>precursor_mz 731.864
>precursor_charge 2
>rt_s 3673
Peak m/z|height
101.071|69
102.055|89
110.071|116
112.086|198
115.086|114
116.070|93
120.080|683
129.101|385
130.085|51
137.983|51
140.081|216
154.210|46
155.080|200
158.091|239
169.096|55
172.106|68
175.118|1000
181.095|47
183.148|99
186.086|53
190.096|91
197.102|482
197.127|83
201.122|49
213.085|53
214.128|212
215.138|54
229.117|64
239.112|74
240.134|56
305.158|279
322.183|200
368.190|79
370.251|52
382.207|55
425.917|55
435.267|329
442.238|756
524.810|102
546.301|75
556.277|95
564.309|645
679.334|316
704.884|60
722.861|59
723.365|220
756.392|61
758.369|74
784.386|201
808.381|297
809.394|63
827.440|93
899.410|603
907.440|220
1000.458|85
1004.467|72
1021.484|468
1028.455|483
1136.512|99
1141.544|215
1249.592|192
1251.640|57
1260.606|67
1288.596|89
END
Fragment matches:
m/z 175.12: y1
m/z 322.18: y2
m/z 435.27: y3
m/z 564.31: y4
m/z 679.33: y5
m/z 808.38: y6
m/z 907.44: y7
m/z 1021.48: y8
m/z 1136.51: y9
m/z 1249.59: y10
m/z 214.13: b2
m/z 442.24: b4
m/z 556.28: b5
m/z 784.39: b7
m/z 899.41: b8
m/z 1028.46: b9
m/z 1141.54: b10
m/z 1288.60: b11
m/z 158.09: y1-NH3
m/z 305.16: y2-NH3
m/z 546.30: y4-H2O
m/z 1004.47: y8-NH3
m/z 197.10: b2-NH3
m/z 756.39: a7
m/z 1000.46: a9
m/z 1260.61: a11
m/z 722.86: p-H2O++
m/z 201.12: int(LD-CO)
m/z 229.12: int(LD)
m/z 102.06: E immonium
m/z 112.09: R-NH3 immonium
m/z 120.08: F immonium
First choice: GRLDNVEDELFR (near certain, 99%)
Modifications: none
Calculated monoisotopic mass: 1461.7212 Da
Intensity explained: 75%
Backbone bonds with an ion: 10 of 11
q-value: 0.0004
Protein match: ATP synthase subunit delta (atpH, Q9K4D6)

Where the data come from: In terms of species, the sample is from Streptomyces coelicolor A3(2). Experimental condition: strain: A3(2); material: 70S ribosome fraction; genotype: wblC deletion mutant; treatment: tetracycline; dose: 0.25 µg/ml; time: 2 h. The proteins were cleaved with trypsin. Acquisition details: instrument Q Exactive, fragmentation HCD.